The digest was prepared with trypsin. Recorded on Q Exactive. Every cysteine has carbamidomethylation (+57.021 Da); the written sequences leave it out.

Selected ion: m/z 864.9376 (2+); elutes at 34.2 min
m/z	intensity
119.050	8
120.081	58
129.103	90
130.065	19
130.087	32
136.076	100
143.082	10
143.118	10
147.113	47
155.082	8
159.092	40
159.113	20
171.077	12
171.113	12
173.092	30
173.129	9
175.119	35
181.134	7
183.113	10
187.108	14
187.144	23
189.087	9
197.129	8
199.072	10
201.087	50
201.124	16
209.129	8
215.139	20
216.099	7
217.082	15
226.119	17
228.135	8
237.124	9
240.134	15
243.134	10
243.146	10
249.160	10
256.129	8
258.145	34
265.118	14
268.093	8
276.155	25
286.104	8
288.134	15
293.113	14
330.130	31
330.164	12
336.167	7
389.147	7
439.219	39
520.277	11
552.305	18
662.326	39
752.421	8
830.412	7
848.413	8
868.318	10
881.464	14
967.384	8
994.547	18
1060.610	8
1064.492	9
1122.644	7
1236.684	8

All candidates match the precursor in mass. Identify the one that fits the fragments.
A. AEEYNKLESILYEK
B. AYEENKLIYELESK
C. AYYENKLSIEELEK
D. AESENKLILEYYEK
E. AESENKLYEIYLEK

A, sequence AEEYNKLESILYEK.

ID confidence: 99%
Ions assigned: y_1-H2O (129.103), y_1-NH3 (130.087), immonium Y (136.076), y_1 (147.113), a_2 (173.092), int(SI-CO) (173.129), int(SI-H2O) (183.113), int(ES-CO) (189.087), int(ES-H2O) (199.072), b_2 (201.087), int(SI) (201.124), int(LE-CO) (215.139), int(ES) (217.082), int(LE) (243.134), int(NK) (243.146), y_2-H2O (258.145), int(EY-CO) (265.118), y_2 (276.155), int(EY) (293.113), b_3 (330.130), int(LES) (330.164), y_3 (439.219), y_4 (552.305), y_6 (752.421), b_7-H2O (830.412), b_7 (848.413), y_7 (881.464), y_8 (994.547), b_9 (1064.492), y_9 (1122.644), y_10 (1236.684)